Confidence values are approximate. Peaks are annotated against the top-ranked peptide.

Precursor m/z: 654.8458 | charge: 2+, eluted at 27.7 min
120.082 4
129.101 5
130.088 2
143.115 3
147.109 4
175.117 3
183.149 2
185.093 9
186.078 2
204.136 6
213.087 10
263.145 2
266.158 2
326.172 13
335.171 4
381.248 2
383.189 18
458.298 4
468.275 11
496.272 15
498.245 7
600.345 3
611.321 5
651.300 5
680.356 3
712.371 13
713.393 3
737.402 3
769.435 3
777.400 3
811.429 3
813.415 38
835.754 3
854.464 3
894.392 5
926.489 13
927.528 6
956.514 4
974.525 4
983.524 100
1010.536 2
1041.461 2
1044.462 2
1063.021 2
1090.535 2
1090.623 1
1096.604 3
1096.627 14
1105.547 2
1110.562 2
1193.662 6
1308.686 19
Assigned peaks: y1-H2O (129.101); y1-NH3 (130.088); a2 (185.093); y2 (204.136); b2 (213.087); b3 (326.172); y3 (335.171); internal-PIGI (381.248); b4 (383.189); b5 (496.272); y4 (498.245); y5 (611.321); b7-H2O (680.356); y6 (712.371); y7 (813.415); y8 (926.489); b9-H2O (956.514); b9 (974.525); y9 (983.524); y10 (1096.604); b10 (1105.547); y11 (1193.662); prec (1308.686)
Match: DPIGITTLYMGK - 0.99
Mods: none | Calculated mass: 1307.6795 Da | Precursor error: -1.9 ppm | Share of listed intensity explained: 74% | Cleavages seen: 10 of 11 | Neutral mass: 1307.677 Da | Residues whose order the peaks leave open: G11-K12

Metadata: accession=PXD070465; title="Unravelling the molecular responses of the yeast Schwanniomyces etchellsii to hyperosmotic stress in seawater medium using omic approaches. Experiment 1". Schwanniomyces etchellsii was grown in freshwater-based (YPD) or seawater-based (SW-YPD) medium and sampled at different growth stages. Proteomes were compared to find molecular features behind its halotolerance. Conditions of this sample: organism: Schwanniomyces etchellsii; strain: CECT 11406; material: yeast cells. The digest was prepared with trypsin. Measured on TripleTOF 6600+.